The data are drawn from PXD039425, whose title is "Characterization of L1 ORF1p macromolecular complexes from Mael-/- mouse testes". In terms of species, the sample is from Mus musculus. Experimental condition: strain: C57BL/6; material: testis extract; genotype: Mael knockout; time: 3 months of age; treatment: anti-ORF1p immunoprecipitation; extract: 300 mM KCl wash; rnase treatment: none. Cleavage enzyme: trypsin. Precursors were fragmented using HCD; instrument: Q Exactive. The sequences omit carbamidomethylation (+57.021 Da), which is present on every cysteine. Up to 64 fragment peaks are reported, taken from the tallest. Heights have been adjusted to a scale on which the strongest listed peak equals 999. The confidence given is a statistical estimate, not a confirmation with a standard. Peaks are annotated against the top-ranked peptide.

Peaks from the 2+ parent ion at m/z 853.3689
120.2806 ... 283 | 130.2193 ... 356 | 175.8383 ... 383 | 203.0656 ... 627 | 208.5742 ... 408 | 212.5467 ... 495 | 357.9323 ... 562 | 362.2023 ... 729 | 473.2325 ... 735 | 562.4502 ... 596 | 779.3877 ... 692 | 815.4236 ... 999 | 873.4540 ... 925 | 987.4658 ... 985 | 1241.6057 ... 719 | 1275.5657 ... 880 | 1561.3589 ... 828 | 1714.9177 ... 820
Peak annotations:
815.4236,y7+
1275.5657,y11+
473.2325,y4-H2O+
362.2023,y3+
203.0656,b2+
Rank 1: SDVECENGPQVESQK
Confidence in the match: 90%
Mods: only the fixed ones | Formula: C67H108N20O30S | Calculated mass: 1704.7261 Da | Matched intensity: 33% | Bonds covered: 4 of 14 | Neutral mass: 1704.723 Da | Order not fixed by the main ion series: S1-D2, V3-E4, C5-G8, P9-E12, S13-K15